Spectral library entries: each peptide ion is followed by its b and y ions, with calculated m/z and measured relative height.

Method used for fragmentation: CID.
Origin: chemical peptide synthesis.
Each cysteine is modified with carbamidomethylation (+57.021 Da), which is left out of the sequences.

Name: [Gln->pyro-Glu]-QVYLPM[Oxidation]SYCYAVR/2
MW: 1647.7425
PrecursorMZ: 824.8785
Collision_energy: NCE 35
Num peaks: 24
274.187 3 y2+
345.224 3 y3+
374.171 11 b3+
416.195 1 y6++
459.711 10 y7++
487.255 20 b4+
508.288 6 y4+
533.228 1 y8++
581.755 100 y9++
584.308 3 b5+
638.297 29 y10++
668.318 23 y5+
719.828 29 y11++
731.343 4 b6+
769.363 2 y12++
831.382 4 y6+
918.414 17 y7+
981.439 3 b8+
1065.449 4 y8+
1141.469 2 b9+
1162.502 84 y9+
1304.533 1 b10+
1375.570 4 b11+
1474.638 13 b12+

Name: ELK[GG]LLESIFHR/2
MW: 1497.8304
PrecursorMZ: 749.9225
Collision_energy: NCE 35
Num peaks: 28
243.134 8 b2+
312.178 32 y2+
330.185 1 y5++
356.224 21 b5++
420.745 1 b6++
451.248 2 y7++
459.246 66 y3+
464.261 3 b7++
485.272 38 b3+
507.790 2 y8++
520.803 7 b8++
572.330 20 y4+
594.337 4 b9++
598.356 28 b4+
628.859 93 y9++
659.362 100 y5+
662.867 7 b10++
685.401 22 y10++
711.440 27 b5+
788.405 75 y6+
840.483 15 b6+
901.489 83 y7+
927.515 11 b7+
1014.573 76 y8+
1040.599 11 b8+
1187.667 13 b9+
1256.711 4 y9+
1324.726 22 b10+

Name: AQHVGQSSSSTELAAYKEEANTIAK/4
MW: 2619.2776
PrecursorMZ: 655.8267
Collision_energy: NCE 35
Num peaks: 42
337.162 8 b3+
354.675 4 b7++
389.540 19 y10+++
398.191 12 b8++
432.282 12 y4+
436.230 8 b4+
441.707 8 b9++
493.252 4 b5+
502.275 8 y9++
517.607 8 y14+++
535.747 8 b11++
546.325 8 y5+
551.289 12 y15+++
580.300 8 y16+++
582.620 15 b17+++
583.806 27 y10++
600.268 19 b12++
609.311 8 y17+++
617.362 8 y6+
619.325 38 y11++
621.310 23 b6+
625.634 12 b18+++
638.321 65 y18+++
692.329 15 b14++
708.342 8 b7+
710.018 4 y20+++
711.385 73 y13++
727.847 8 b15++
729.026 4 y21+++
746.404 12 y7+
764.024 4 b22+++
775.907 58 y14++
795.374 15 b8+
807.735 15 y23+++
809.379 12 b16++
826.430 54 y15++
869.947 73 y16++
875.447 19 y8+
882.406 4 b9+
913.463 100 y17++
956.979 19 y18++
1000.495 15 y19++

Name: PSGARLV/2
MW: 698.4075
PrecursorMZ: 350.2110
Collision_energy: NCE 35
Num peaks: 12
118.086 2 y1+
185.092 31 b2+
235.130 3 b5++
242.114 2 b3+
291.672 10 b6++
313.151 1 b4+
387.271 3 y3+
458.309 5 y4+
469.252 2 b5+
515.330 100 y5+
582.336 3 b6+
602.362 95 y6+

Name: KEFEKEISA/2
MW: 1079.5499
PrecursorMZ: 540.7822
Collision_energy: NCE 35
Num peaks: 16
177.087 35 y2+
258.145 18 b2+
290.171 5 y3+
396.200 7 b6++
405.213 16 b3+
419.214 4 y4+
452.742 67 b7++
496.258 67 b8++
534.256 18 b4+
547.309 13 y5+
662.351 27 b5+
676.351 20 y6+
791.393 20 b6+
823.420 96 y7+
904.477 76 b7+
952.462 100 y8+

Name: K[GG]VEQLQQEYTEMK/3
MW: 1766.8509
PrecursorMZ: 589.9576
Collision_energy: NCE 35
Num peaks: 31
254.625 1 y4++
278.153 12 y2+
300.161 6 b4++
336.157 2 y5++
342.214 35 b2+
356.703 38 b5++
400.678 3 y6++
407.196 25 y3+
420.732 88 b6++
464.708 38 y7++
471.256 15 b3+
484.762 60 b7++
508.244 34 y4+
528.737 31 y8++
549.283 59 b8++
599.315 45 b4+
630.815 18 b9++
649.308 9 y10++
671.307 65 y5+
681.338 18 b10++
712.399 48 b5+
713.830 26 y11++
745.860 27 b11++
763.364 13 y12++
800.349 54 y6+
811.380 19 b12++
840.457 35 b6+
928.408 100 y7+
968.516 4 b7+
1056.467 6 y8+
1097.559 1 b8+

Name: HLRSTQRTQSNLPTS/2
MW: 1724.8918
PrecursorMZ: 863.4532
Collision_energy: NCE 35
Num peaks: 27
251.150 16 b2+
304.150 33 y3+
407.251 13 b3+
417.234 4 y4+
440.249 4 b7++
490.773 11 b8++
531.277 2 y5+
554.802 22 b9++
595.331 11 b5+
598.318 7 b10++
616.815 11 y11++
655.340 100 b11++
711.882 62 b12++
723.390 31 b6+
738.382 51 y13++
760.408 20 b13++
794.924 42 y14++
810.932 64 b14++
847.416 16 y8+
879.491 4 b7+
980.538 2 b8+
1003.517 11 y9+
1131.575 7 y10+
1232.623 20 y11+
1319.655 47 y12+
1422.756 4 b12+
1475.756 4 y13+

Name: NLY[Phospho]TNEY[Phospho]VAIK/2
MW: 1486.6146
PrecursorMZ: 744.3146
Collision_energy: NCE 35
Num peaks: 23
228.134 12 b2+
260.197 15 y2+
331.234 22 y3+
337.170 1 y5++
401.691 6 y6++
430.302 16 y4+
458.712 7 y7++
471.164 36 b3+
509.236 23 y8++
572.212 27 b4+
630.751 21 y9++
673.332 35 y5+
686.255 24 b5+
687.293 62 y10++
802.375 22 y6+
815.297 12 b6+
916.418 40 y7+
1017.465 100 y8+
1058.327 8 b7+
1157.395 9 b8+
1228.432 11 b9+
1260.495 86 y9+
1341.516 28 b10+

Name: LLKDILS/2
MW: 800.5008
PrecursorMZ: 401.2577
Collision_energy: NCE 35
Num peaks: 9
219.134 6 y2+
227.175 32 b2+
348.736 54 b6++
355.270 1 b3+
470.297 7 b4+
575.340 90 y5+
583.381 24 b5+
688.424 9 y6+
696.465 100 b6+

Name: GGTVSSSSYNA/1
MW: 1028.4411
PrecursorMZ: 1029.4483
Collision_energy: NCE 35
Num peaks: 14
367.161 4 y3+
402.198 4 b5+
454.193 6 y4+
489.230 5 b6+
541.225 18 y5+
576.262 10 b7+
628.257 25 y6+
663.294 14 b8+
715.289 68 y7+
814.358 43 y8+
826.358 43 b9+
915.405 29 y9+
940.401 100 b10+
972.427 2 y10+

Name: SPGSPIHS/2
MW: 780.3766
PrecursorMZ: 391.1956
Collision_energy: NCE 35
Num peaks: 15
185.092 25 b2+
227.126 2 y4++
242.114 6 b3+
243.109 6 y2+
299.153 1 y6++
329.146 27 b4+
338.674 45 b7++
347.680 100 y7++
356.193 3 y3+
453.246 36 y4+
539.282 5 b6+
540.278 13 y5+
597.299 64 y6+
676.341 3 b7+
694.352 2 y7+

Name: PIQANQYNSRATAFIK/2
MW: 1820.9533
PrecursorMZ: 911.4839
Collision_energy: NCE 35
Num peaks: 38
260.197 2 y2+
339.203 24 b3+
407.265 17 y3+
410.240 12 b4+
478.302 15 y4+
504.285 2 y9++
524.283 10 b5+
579.350 12 y5+
585.817 7 y10++
586.794 11 b10++
622.313 13 b11++
649.846 4 y11++
650.387 19 y6+
652.341 16 b6+
672.836 19 b12++
706.868 8 y12++
708.355 55 b13++
742.386 18 y13++
781.889 100 b14++
806.488 98 y7+
815.405 12 b7+
838.431 45 b15++
862.958 20 y15++
893.520 62 y8+
929.448 7 b8+
1007.563 36 y9+
1016.480 6 b9+
1170.627 51 y10+
1172.581 27 b10+
1243.618 23 b11+
1298.685 21 y11+
1344.666 32 b12+
1412.728 37 y12+
1415.703 56 b13+
1483.765 38 y13+
1562.771 47 b14+
1611.824 10 y14+
1675.855 21 b15+

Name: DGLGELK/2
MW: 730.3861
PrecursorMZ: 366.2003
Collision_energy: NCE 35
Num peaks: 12
147.113 6 y1+
173.056 8 b2+
260.197 12 y2+
280.176 4 y5++
286.140 33 b3+
308.687 3 y6++
343.161 4 b4+
389.239 4 y3+
446.261 100 y4+
472.204 5 b5+
559.345 17 y5+
585.288 4 b6+